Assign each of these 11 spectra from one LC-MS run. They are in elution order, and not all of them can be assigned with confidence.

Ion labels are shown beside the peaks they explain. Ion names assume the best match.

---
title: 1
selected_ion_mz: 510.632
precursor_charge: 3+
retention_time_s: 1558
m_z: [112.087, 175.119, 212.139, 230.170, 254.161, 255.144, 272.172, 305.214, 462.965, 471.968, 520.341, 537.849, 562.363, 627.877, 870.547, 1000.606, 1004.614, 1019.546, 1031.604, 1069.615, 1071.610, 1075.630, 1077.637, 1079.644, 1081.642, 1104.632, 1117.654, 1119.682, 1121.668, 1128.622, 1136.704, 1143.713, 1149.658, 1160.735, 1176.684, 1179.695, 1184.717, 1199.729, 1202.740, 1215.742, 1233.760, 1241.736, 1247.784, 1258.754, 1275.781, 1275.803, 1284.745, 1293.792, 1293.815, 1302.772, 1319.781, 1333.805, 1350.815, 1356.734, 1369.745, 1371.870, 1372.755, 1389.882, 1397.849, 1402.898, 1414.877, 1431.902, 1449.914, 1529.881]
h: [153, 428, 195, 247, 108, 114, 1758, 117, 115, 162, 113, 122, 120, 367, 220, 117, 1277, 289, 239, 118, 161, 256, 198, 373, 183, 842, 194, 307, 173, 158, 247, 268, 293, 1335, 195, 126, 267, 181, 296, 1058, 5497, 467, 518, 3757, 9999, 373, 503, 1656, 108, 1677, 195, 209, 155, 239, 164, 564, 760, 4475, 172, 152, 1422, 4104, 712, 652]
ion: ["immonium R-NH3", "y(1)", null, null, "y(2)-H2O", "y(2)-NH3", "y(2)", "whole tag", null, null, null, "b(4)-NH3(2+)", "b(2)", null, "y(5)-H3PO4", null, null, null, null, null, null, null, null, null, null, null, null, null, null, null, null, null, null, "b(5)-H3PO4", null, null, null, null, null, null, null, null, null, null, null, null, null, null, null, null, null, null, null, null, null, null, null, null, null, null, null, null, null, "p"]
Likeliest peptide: (tmtpro)-TRPK(tmtpro)S(ph)PR (confidence 90%)

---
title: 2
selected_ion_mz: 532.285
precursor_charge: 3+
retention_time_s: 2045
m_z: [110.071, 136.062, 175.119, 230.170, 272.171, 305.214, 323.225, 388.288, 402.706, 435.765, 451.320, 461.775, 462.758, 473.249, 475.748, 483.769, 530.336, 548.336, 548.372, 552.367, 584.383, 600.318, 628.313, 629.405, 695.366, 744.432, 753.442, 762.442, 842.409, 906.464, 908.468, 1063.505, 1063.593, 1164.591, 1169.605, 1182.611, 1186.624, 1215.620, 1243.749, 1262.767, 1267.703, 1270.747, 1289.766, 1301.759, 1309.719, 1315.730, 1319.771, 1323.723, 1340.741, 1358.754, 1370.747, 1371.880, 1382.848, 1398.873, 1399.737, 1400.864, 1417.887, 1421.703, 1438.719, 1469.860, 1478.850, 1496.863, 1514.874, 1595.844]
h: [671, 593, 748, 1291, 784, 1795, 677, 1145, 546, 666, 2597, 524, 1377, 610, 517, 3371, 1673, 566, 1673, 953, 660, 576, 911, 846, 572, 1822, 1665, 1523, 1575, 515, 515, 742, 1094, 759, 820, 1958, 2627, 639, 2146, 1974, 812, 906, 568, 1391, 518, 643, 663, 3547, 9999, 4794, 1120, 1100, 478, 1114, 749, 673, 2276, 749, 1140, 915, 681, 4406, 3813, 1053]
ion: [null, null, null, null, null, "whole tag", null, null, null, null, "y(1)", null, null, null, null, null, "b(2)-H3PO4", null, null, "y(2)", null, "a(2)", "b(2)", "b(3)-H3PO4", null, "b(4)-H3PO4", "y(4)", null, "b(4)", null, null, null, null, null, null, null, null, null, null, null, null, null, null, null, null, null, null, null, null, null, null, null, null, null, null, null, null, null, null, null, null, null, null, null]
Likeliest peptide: (tmtpro)-RS(ph)VDSNTK(tmtpro) (confidence 90%)

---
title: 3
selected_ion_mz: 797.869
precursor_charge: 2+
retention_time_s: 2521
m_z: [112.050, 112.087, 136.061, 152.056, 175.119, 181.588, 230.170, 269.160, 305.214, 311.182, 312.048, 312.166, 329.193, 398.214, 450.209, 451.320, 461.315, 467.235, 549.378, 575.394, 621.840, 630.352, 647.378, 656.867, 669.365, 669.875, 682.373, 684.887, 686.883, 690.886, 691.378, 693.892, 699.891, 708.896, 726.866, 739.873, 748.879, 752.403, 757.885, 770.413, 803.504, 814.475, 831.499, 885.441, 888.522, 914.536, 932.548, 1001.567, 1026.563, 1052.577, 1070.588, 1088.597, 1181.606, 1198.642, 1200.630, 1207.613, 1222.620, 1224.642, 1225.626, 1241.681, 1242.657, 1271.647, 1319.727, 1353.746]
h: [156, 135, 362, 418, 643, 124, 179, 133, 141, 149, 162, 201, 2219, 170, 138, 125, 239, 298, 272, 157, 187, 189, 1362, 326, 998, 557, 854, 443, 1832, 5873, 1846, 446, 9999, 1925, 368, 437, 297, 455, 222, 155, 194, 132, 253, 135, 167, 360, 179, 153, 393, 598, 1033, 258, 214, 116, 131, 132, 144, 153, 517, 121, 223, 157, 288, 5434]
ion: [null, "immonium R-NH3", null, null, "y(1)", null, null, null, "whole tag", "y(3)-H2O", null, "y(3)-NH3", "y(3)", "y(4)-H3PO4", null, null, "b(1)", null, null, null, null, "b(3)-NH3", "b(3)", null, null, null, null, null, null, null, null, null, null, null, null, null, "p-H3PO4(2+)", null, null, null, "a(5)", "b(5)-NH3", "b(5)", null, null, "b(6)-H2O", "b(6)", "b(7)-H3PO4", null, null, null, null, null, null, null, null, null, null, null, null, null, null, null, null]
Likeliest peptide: (tmtpro)-RADALTS(ph)S(ph)PGR (confidence 85%) / none of these (confidence 15%)

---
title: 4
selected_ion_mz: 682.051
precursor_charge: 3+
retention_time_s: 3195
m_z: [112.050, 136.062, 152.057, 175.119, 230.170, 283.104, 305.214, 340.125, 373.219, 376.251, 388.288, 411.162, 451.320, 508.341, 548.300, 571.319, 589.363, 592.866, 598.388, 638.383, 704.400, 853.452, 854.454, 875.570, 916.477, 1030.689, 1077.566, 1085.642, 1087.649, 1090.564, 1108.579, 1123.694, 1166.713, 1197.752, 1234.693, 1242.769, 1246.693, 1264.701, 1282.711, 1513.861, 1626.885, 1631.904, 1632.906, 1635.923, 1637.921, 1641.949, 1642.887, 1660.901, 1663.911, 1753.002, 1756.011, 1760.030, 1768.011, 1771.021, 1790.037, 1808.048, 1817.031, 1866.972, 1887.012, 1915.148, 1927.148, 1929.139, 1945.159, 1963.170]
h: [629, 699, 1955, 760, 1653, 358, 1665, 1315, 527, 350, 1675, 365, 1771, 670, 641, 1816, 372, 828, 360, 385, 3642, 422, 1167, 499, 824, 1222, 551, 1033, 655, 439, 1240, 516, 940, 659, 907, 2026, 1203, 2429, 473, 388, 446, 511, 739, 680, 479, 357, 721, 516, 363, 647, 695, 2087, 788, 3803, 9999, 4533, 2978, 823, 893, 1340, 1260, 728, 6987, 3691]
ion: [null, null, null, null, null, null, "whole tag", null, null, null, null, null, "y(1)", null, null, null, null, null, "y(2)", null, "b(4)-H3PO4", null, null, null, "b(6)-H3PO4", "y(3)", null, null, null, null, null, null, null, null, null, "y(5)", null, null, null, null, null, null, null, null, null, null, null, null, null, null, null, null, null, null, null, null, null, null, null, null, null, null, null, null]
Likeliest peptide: (tmtpro)-RSSS(ph)PDK(tmtpro)FK(tmtpro) (confidence 65%) / (tmtpro)-RS(ph)SSPDK(tmtpro)FK(tmtpro) (confidence 15%) / (tmtpro)-RSS(ph)SPDK(tmtpro)FK(tmtpro) (confidence 10%)
The site of the modification is ambiguous.

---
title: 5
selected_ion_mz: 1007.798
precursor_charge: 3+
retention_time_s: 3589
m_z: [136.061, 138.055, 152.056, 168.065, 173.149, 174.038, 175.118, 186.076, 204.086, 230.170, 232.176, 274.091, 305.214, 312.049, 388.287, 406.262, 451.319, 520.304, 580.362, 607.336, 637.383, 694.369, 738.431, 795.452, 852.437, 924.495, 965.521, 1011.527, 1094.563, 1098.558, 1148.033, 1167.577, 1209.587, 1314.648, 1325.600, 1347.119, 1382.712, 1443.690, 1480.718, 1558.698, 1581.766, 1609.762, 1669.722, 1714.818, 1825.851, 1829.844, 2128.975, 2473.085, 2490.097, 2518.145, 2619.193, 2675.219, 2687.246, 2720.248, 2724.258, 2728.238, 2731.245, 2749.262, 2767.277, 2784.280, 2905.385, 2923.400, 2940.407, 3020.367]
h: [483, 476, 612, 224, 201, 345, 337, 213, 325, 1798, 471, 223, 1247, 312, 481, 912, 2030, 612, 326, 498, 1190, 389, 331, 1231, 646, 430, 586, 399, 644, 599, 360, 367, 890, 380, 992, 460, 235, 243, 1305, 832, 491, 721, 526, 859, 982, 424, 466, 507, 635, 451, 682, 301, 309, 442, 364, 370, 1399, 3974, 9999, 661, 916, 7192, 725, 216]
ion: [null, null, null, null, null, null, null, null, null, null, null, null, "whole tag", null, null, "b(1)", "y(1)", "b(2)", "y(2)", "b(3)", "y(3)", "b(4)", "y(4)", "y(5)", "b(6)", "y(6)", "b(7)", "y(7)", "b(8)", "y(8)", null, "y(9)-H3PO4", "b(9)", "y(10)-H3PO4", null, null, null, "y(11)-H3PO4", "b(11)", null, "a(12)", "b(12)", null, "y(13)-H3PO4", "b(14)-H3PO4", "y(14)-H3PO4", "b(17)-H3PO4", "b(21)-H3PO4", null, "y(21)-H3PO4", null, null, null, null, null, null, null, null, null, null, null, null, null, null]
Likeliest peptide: (tmtpro)-TNSSTGLEDRDEFS(ph)SSEGTGEK(tmtpro) (confidence 98%)

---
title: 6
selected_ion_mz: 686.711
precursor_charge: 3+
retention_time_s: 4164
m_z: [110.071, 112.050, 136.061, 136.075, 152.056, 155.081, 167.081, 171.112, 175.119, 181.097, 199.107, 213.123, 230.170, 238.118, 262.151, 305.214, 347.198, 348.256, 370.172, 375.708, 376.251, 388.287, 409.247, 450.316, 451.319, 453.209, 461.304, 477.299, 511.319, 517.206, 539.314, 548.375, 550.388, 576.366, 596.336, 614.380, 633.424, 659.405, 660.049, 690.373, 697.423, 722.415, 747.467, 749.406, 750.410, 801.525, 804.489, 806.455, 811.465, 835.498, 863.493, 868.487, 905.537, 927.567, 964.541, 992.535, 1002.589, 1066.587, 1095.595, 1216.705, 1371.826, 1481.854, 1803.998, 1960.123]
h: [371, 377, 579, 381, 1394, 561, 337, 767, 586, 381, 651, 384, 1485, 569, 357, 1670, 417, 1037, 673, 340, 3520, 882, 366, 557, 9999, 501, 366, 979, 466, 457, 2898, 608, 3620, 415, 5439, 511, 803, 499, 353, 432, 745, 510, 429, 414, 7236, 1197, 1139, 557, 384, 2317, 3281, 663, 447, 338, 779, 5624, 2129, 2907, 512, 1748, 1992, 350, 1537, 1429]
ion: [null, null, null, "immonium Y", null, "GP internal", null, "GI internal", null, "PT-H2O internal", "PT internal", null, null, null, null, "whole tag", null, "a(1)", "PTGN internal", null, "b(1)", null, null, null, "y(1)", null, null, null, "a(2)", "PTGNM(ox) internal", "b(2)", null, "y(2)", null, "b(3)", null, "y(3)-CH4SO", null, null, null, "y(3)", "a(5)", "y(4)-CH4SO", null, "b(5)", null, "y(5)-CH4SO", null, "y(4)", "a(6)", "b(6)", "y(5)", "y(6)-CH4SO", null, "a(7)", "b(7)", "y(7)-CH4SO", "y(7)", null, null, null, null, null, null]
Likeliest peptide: (tmtpro)-AYGPGIEPTGNM(ox)VK(tmtpro) (confidence 99%)

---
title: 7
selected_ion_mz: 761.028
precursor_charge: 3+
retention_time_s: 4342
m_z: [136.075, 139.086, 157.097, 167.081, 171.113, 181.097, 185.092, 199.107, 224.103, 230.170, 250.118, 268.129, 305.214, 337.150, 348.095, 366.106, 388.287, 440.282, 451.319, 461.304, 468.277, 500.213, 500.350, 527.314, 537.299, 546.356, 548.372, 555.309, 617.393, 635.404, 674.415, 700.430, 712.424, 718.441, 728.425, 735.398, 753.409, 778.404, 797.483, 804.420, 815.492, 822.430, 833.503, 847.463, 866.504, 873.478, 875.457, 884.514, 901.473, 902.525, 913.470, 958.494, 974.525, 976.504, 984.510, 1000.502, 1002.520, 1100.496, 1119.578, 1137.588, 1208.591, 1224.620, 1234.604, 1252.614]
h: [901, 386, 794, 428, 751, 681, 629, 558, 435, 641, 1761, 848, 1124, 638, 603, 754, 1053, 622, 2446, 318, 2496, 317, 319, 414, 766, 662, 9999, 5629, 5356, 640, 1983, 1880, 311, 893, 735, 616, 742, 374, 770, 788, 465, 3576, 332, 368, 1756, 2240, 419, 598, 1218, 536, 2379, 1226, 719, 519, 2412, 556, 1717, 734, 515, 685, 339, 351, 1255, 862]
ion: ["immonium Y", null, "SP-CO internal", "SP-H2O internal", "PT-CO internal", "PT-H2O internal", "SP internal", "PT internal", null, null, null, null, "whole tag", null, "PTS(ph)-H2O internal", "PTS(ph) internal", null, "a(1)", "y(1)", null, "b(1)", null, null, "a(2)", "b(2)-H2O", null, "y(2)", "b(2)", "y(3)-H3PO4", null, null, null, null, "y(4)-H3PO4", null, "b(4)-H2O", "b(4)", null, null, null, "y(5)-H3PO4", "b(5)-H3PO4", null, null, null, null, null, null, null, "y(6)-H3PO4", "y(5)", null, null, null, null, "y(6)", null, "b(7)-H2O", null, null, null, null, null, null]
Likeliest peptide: (tmtpro)-YSPTS(ph)PTYSPTS(ph)PK(tmtpro) (confidence 60%) / (tmtpro)-YSPTS(ph)PTYSPT(ph)SPK(tmtpro) (confidence 25%) / (tmtpro)-YSPTS(ph)PTYS(ph)PTSPK(tmtpro) (confidence 10%)
The site of the modification is ambiguous.

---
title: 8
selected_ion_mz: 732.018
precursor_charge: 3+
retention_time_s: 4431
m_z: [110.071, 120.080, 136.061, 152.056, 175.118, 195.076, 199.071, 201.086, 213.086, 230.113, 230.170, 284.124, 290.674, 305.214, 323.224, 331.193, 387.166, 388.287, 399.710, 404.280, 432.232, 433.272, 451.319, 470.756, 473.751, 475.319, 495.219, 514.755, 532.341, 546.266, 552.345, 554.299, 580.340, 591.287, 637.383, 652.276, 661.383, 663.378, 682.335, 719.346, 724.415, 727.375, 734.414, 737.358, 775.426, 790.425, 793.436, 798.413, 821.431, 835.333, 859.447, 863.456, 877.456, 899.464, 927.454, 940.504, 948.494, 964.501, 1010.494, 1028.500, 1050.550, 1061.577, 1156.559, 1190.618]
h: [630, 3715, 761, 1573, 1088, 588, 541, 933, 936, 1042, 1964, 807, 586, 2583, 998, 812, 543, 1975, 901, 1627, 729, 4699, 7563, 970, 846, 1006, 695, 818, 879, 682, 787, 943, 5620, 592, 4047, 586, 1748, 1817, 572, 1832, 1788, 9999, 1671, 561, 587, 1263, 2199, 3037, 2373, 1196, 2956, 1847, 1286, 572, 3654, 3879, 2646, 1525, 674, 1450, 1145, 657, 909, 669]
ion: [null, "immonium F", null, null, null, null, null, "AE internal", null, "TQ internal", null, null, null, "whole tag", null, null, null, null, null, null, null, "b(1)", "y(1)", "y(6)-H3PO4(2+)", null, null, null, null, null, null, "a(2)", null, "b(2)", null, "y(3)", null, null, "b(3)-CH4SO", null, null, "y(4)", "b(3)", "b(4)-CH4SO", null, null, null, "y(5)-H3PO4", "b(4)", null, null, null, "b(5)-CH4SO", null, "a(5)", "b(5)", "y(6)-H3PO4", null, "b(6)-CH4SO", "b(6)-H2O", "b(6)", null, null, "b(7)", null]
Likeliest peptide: (tmtpro)-QFM(ox)AETQFS(ph)SGEK(tmtpro) (confidence 98%)

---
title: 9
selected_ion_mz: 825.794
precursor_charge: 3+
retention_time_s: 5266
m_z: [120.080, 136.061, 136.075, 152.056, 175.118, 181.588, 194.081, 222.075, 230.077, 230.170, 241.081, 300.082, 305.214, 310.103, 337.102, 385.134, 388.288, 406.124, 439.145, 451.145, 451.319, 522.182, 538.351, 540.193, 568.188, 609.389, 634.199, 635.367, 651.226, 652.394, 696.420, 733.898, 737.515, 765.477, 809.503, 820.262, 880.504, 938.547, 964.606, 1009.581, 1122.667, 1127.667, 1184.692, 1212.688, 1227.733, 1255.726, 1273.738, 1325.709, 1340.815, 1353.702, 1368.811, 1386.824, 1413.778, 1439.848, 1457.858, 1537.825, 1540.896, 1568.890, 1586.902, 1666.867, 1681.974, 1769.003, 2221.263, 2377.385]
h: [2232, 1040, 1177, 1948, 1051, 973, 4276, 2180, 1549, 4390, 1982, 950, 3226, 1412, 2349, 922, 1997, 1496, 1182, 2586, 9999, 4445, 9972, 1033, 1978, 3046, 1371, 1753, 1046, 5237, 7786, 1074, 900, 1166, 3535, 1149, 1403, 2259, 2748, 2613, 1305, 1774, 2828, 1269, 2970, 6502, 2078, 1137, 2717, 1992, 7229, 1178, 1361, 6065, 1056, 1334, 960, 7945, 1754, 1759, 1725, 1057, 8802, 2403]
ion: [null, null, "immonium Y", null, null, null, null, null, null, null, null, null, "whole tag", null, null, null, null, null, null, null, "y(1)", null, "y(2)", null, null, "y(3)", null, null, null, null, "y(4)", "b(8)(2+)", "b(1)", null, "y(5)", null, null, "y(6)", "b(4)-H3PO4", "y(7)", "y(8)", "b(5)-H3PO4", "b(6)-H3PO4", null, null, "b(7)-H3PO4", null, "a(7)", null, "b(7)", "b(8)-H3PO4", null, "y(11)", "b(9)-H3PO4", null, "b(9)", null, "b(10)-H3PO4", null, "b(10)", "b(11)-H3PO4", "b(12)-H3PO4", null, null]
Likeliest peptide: (tmtpro)-K(tmtpro)TGS(ph)YGALAEISASK(tmtpro) (confidence 85%) / (tmtpro)-K(tmtpro)T(ph)GSYGALAEISASK(tmtpro) (confidence 10%)
The site of the modification is ambiguous.

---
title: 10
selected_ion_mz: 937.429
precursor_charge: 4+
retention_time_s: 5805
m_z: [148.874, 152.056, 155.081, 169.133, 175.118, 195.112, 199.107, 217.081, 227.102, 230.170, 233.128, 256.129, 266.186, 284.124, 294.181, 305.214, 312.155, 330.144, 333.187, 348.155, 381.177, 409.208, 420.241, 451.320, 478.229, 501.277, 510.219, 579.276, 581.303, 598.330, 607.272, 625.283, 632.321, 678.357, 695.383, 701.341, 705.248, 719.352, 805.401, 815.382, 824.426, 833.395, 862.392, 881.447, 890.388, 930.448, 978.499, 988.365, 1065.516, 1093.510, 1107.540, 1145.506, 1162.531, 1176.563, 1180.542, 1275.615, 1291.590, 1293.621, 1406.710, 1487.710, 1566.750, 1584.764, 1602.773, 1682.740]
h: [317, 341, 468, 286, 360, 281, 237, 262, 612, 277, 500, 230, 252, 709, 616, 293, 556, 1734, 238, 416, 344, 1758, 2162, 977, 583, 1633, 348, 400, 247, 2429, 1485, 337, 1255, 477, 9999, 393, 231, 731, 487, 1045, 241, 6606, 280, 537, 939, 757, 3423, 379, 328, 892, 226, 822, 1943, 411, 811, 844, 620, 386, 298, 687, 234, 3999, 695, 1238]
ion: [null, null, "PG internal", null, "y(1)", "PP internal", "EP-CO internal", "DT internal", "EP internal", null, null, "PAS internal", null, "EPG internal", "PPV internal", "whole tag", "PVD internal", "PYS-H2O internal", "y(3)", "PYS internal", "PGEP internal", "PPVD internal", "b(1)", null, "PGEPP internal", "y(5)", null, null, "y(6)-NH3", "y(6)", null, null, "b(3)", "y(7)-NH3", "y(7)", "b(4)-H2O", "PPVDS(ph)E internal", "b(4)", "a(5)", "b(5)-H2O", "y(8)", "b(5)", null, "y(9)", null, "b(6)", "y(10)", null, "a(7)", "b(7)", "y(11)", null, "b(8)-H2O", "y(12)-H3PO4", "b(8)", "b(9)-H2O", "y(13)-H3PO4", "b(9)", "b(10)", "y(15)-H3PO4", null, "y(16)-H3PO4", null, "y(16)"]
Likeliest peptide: (tmtpro)-DPDSNPYSLLDTSEPEPPVDS(ph)EPGEPPPASAR (confidence 99%)

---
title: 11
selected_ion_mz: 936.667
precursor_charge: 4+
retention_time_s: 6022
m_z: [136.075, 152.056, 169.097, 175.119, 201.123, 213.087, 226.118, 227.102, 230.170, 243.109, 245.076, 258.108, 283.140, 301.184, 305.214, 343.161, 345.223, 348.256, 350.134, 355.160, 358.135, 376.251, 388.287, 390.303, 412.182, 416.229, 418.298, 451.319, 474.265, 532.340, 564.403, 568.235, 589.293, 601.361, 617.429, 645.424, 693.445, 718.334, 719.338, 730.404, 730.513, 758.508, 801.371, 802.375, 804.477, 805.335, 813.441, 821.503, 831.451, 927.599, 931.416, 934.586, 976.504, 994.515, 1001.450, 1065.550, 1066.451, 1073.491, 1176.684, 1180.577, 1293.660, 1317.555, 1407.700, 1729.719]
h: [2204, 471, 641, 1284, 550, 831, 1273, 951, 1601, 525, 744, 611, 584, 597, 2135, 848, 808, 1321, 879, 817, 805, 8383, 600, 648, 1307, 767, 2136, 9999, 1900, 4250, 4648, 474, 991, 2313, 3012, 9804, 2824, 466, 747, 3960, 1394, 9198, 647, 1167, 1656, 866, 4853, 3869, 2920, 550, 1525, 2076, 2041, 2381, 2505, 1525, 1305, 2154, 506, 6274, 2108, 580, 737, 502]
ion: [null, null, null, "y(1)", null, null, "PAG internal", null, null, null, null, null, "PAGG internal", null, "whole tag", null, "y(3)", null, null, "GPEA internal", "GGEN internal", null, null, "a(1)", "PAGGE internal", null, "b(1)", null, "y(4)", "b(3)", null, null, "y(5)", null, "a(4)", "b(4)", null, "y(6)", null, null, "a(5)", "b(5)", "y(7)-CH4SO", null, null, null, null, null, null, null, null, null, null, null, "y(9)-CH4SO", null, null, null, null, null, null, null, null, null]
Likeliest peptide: (tmtpro)-LGGLLPAGGENGPEATDVS(ph)DEDEAAEM(ox)EDEAVR (confidence 60%) / (tmtpro)-LGGLLPAGGENGPEAT(ph)DVSDEDEAAEM(ox)EDEAVR (confidence 30%)
The site of the modification is ambiguous.

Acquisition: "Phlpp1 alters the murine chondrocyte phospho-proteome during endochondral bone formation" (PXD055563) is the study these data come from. The sample was obtained from Mus musculus. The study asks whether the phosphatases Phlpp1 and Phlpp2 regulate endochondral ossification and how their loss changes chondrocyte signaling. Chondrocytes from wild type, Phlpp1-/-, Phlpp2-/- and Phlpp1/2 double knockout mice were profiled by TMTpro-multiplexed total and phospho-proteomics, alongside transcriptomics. The sample: material: chondrocytes; extract: phosphopeptide enriched (Fe-NTA); fraction: 07. The digesting enzyme was trypsin. Data acquired on Orbitrap Fusion Lumos.